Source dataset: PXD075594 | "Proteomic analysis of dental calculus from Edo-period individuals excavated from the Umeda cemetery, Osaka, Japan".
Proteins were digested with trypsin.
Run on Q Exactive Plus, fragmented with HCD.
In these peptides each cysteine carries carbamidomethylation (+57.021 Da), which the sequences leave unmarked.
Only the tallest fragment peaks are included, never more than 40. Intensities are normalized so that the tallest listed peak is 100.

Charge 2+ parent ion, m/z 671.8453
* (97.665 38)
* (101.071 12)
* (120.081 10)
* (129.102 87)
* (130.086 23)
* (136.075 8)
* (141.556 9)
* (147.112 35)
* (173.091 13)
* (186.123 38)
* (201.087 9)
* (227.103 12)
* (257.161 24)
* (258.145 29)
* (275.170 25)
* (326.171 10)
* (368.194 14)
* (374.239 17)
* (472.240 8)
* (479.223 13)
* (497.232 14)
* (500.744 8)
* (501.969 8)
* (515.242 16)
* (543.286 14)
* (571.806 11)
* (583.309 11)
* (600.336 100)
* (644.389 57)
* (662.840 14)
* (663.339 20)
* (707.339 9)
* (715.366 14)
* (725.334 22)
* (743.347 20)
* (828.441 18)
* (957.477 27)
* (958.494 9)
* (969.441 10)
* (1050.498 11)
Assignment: EAGKEIDPQ(deam)VQK [0.95]
Mods: deamidation on Q9; Bonds covered: 9 of 11; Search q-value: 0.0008
Fragment assignments:
  147.112 y1
  275.170 y2
  374.239 y3
  600.336 y5
  715.366 y6
  828.441 y7
  957.477 y8
  543.286 y9(2+)
  571.806 y10(2+)
  201.087 b2
  515.242 b5
  743.347 b7
  969.441 b9
  129.102 y1-H2O
  130.086 y1-NH3
  257.161 y2-H2O
  258.145 y2-NH3
  583.309 y5-NH3
  368.194 b4-H2O
  497.232 b5-H2O
  725.334 b7-H2O
  1050.498 b10-H2O
  173.091 a2
  662.840 parent-H2O(2+)
  663.339 parent-NH3(2+)
  186.123 int. GK
  227.103 int. PQ(deam)
  326.171 int. IDP
  101.071 imm Q